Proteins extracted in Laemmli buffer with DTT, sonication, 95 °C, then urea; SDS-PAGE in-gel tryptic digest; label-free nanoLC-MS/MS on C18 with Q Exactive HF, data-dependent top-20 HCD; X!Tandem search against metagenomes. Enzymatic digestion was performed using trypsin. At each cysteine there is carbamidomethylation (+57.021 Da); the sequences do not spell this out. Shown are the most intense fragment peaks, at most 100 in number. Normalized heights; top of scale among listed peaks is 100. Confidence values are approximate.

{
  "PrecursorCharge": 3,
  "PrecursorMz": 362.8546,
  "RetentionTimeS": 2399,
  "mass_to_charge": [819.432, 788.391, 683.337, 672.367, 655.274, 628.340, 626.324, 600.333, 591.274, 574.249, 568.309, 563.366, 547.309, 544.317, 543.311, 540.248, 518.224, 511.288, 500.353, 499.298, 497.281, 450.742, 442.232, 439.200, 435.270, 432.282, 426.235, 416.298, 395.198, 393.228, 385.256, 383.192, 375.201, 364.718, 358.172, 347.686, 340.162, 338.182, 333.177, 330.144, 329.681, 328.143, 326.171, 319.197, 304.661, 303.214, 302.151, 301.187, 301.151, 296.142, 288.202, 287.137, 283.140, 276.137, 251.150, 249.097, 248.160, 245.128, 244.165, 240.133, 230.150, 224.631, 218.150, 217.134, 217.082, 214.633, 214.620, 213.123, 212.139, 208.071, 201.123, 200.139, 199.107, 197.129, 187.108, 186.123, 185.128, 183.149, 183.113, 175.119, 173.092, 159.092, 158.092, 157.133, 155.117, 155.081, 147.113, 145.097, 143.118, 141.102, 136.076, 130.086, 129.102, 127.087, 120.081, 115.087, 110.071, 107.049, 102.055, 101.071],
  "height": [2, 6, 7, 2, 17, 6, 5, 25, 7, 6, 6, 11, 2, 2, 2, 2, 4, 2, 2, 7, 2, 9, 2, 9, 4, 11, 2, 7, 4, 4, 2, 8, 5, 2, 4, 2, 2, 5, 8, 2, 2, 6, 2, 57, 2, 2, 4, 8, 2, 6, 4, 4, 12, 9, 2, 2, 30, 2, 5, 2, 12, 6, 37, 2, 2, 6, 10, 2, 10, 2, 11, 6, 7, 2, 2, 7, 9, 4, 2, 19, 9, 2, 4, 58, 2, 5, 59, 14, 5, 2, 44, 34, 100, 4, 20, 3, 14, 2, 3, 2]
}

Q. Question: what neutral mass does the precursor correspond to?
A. The neutral mass is 1085.542 Da, from (m/z − 1.00728) × 3.

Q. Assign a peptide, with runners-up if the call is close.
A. M(+15.99)KYTDIATK [99%]

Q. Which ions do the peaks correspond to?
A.
129.102,y1-H2O
130.086,y1-NH3
136.076,immonium Y
147.113,y1
212.139,b2-CH4SO
230.150,y2-H2O
248.160,y2
276.137,b2
301.187,y3-H2O
319.197,y3
328.143,b5 2+
375.201,b3-CH4SO
432.282,y4
439.200,b3
540.248,b4
547.309,y5
591.274,b5-CH4SO
655.274,b5